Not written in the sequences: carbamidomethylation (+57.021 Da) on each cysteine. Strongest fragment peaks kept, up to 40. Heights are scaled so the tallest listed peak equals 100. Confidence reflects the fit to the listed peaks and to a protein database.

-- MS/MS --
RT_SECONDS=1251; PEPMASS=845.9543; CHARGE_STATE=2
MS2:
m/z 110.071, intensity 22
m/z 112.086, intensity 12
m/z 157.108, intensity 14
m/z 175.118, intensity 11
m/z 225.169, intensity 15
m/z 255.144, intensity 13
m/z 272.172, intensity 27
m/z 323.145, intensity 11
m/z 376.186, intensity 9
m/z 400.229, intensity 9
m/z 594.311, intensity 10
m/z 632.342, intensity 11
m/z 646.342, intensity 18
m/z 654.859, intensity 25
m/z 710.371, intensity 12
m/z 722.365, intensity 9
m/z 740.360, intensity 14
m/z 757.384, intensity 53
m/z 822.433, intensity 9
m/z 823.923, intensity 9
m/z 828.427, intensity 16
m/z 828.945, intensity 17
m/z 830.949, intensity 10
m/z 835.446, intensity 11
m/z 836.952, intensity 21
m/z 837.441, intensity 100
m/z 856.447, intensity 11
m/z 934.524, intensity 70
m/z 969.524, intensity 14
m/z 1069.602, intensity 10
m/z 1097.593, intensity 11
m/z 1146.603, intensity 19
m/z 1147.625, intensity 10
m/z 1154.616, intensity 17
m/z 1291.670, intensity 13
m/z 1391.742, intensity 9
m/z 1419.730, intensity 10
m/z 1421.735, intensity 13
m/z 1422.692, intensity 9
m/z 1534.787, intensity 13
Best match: RLSTSPDVIQGHQPR, probability 99%
Mods: none
Theoretical neutral mass: 1689.8911 Da
Cleavages seen: 10 of 14
Measured neutral mass: 1689.894 Da
Peak assignments:
* 110.071 = H immonium
* 112.086 = R-NH3 immonium
* 157.108 = y1-H2O
* 175.118 = y1
* 255.144 = y2-NH3
* 272.172 = y2
* 323.145 = int. QGH
* 400.229 = y3
* 594.311 = y5
* 646.342 = b12²⁺
* 710.371 = b13²⁺
* 722.365 = y6
* 740.360 = b7-NH3
* 757.384 = b7
* 835.446 = y7
* 836.952 = p-H2O²⁺
* 837.441 = p-NH3²⁺
* 856.447 = b8
* 934.524 = y8
* 969.524 = b9
* 1069.602 = a10
* 1097.593 = b10
* 1146.603 = y10
* 1154.616 = b11
* 1291.670 = b12
* 1391.742 = a13
* 1419.730 = b13
* 1534.787 = y14

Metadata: Conditions of this sample: run type: standard. Fragmentation = HCD. Material: synthetic peptides.